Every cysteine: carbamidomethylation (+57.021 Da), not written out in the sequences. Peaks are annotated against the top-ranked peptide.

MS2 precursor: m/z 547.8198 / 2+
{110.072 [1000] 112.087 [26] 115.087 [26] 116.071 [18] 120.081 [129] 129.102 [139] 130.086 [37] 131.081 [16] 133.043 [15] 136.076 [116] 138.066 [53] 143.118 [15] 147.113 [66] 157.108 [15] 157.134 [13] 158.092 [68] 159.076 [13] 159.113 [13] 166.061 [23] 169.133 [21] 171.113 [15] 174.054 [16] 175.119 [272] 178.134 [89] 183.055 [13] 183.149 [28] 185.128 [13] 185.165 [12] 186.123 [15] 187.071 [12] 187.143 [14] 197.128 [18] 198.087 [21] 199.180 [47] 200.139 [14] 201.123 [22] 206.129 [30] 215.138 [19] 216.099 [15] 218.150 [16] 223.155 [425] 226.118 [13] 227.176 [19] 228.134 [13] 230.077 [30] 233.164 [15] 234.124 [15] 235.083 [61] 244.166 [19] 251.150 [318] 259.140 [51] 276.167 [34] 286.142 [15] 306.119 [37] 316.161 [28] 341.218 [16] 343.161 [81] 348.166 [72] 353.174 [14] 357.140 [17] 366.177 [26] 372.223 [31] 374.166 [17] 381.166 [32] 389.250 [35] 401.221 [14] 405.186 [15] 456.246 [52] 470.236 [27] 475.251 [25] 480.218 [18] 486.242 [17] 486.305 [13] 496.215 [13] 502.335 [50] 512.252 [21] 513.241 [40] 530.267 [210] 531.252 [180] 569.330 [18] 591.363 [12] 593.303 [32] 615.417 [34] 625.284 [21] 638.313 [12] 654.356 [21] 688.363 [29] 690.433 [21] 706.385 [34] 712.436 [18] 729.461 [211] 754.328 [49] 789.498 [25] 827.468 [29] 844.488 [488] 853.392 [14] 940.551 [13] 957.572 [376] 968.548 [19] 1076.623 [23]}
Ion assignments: imm H at 110.07, imm R-NH3 at 112.09, y1-H2O at 157.11, y1-NH3 at 158.09, y1 at 175.12, internal LT-CO at 187.14, internal LT-H2O at 197.13, internal LL-CO at 199.18, internal NL-CO at 200.14, internal LT at 215.14, a2 at 223.16, internal LL at 227.18, internal NL at 228.13, internal DN at 230.08, b2 at 251.15, y2-NH3 at 259.14, y2 at 276.17, internal NLL at 341.22, internal LDN at 343.16, b3-H2O at 348.17, b3 at 366.18, y3-NH3 at 372.22, y3 at 389.25, internal LDNL at 456.25, b4 at 480.22, y4 at 502.34, b5 at 593.30, y5 at 615.42, b6 at 706.39, y6-NH3 at 712.44, y6 at 729.46, y7-NH3 at 827.47, y7 at 844.49, y8-NH3 at 940.55, y8 at 957.57
Proposed peptide: HLDNLLLTR
Conf.: 99%
Modified residues: none | Theoretical neutral mass: 1093.6244 Da | Precursor mass error: +0.6 ppm | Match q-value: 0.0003 | Observed mass: 1093.625 Da | Stretches of unproven order: none

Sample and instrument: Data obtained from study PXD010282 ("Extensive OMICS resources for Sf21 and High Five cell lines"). The study covers Spodoptera frugiperda and Trichoplusia ni. Sample conditions: strain: Sf21; material: cells; extract: tryptic peptides, high pH reversed-phase prefractionated; method: MaxQuant Andromeda peak list, HCD FTMS. The proteins underwent trypsin digestion. Processing: isotope clusters collapsed and converted to charge 1; other peaks left as measured.